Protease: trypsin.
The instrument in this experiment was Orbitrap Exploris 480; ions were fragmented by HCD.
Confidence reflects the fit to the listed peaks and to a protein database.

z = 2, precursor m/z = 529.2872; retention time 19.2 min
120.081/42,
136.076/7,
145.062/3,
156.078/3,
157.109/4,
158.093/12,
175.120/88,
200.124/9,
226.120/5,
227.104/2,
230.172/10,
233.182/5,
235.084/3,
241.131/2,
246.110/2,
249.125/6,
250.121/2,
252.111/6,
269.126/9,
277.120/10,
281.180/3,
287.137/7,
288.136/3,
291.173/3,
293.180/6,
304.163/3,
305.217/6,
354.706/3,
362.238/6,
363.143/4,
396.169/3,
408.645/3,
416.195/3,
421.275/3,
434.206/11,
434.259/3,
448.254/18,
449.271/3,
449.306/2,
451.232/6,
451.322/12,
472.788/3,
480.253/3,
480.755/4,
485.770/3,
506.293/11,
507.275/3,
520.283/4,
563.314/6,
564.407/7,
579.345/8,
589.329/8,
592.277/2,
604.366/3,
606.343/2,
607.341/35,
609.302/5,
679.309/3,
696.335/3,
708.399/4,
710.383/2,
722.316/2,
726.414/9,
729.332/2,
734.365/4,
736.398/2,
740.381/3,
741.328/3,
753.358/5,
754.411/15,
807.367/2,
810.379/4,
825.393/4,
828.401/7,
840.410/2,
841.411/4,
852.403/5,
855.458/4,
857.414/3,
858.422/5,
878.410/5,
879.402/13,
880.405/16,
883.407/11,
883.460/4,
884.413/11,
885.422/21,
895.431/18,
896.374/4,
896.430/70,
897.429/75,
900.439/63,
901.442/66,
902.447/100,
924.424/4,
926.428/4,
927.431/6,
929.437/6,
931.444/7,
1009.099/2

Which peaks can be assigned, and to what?
175.12 → y1 +R
304.16 → y2 +E
451.23 → y3 +F
609.30 → y5 +GT
696.34 → y6 +S
362.24 → b1 +[TMTpro]-G
449.27 → b2 +S
506.29 → b3 +G
607.34 → b4 +T
754.41 → b5 +F
883.46 → b6 +E
157.11 → y1-H2O
158.09 → y1-NH3
287.14 → y2-NH3
434.21 → y3-NH3
592.28 → y5-NH3
679.31 → y6-NH3
589.33 → b4-H2O
736.40 → b5-H2O
421.28 → a2
579.35 → a4
726.41 → a5
855.46 → a6
520.28 → precursor-H2O^2
246.11 → internal-SGT
120.08 → F immonium
305.22 → whole tag

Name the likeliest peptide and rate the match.
[TMTpro]-GSGTFER
Probability correct: 99%

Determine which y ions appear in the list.
y1, y2, y3, y5 and y6.

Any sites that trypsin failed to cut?
Count: 0.

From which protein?
Hepatocyte growth factor-regulated tyrosine kinase substrate (Hgs, Q99LI8), residues 4 to 10.